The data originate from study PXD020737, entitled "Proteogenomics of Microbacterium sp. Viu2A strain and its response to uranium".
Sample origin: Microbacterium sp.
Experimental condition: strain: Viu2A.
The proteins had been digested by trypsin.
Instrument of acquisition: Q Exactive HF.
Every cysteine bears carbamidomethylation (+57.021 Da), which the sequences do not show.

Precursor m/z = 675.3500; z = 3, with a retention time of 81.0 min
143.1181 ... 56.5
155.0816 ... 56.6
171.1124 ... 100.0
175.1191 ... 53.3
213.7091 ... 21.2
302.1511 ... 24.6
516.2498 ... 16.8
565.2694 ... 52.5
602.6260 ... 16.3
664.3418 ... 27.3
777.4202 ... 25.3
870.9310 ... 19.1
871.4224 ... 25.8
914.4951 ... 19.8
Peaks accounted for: y1 +R = 175.1191 | y5 = 565.2694 | y6 +V = 664.3418 | y7 +L = 777.4202 | y8 +H = 914.4951 | y16²⁺ = 870.9310 | b2 +AV = 171.1124 | a2 = 143.1181 | int PG = 155.0816 | int PGF = 302.1511
Match: AVIPGFVDSHSHLVFAGDR - 0.90
Modifications: none; Theoretical neutral mass: 2023.0276 Da; Precursor mass error: +0.3 ppm; Matched intensity: 84%; Bonds covered: 7 of 18; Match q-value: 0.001